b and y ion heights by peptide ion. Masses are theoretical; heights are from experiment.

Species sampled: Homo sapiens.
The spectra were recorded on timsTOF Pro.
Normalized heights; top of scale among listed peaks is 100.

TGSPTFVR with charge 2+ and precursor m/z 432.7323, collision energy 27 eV
274.187 34 y2
421.256 28 y3
522.303 72 y4
619.356 100 y5
706.388 20 y6
763.410 36 y7

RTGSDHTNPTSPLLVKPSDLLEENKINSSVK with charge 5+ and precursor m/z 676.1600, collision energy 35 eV
327.651 51 b6 2+
333.213 48 y3
378.175 25 b7 2+
420.245 17 y4
435.197 61 b8 2+
445.259 31 y8 2+
483.723 56 b9 2+
517.237 100 b5
534.247 50 b10 2+
534.288 28 y5
574.301 51 y10 2+
577.763 60 b11 2+
647.372 27 y6
654.295 75 b6
682.831 53 b13 2+
739.373 82 b14 2+
755.343 48 b7
775.467 18 y7
788.415 39 y14 2+
788.908 20 b15 2+
836.941 68 y15 2+
869.386 20 b8
900.989 52 y16 2+
901.481 51 b17 2+
950.523 49 y17 2+
1018.553 28 y9
1067.486 31 b10
1147.595 38 y10
1154.518 33 b11
1254.700 28 y23 2+

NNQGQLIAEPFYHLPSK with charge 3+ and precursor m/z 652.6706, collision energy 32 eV
331.198 48 y3
357.152 36 b3
372.706 100 y6 2+
444.282 61 y4
494.766 76 y8 2+
542.232 46 b5
581.341 33 y5
651.348 72 y11 2+
655.316 63 b6
744.404 54 y6
768.400 43 b7
771.919 30 y13 2+
800.430 44 y14 2+
839.437 28 b8
891.472 39 y7
988.525 30 y8
1117.568 40 y9
1188.605 57 y10

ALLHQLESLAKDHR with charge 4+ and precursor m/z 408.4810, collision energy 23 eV
312.178 100 y2
555.300 79 y4
598.823 38 y10 2+
626.337 52 y5
826.453 81 y7

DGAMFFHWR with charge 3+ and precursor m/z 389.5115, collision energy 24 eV
249.632 79 y3 2+
323.166 67 y4 2+
361.198 58 y2
396.701 73 y5 2+
462.221 86 y6 2+
498.257 100 y3
645.326 66 y4
792.394 37 y5
923.435 41 y6

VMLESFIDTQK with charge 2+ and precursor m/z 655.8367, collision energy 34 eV
231.116 19 b2
275.171 26 y2
344.200 14 b3
376.219 49 y3
473.243 14 b4
491.246 65 y4
560.275 24 b5
604.330 20 y5
707.343 20 b6
751.398 49 y6
820.427 9 b7
838.430 100 y7
935.454 7 b8
967.473 49 y8
1080.557 76 y9
1211.598 9 y10

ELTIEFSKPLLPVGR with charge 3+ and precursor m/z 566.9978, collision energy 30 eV
232.140 22 y2
243.134 26 b2
271.176 19 y5 2+
344.182 44 b3
376.245 40 y7 2+
428.262 95 y4
440.292 38 y8 2+
457.266 13 b4
474.755 32 b8 2+
541.346 38 y5
557.343 19 y10 2+
586.308 22 b5
621.864 64 y11 2+
654.430 12 y6
678.406 29 y12 2+
728.930 30 y13 2+
734.427 14 b13 2+
751.482 100 y7
879.577 20 y8
966.609 20 y9
1113.678 15 y10
1242.720 5 y11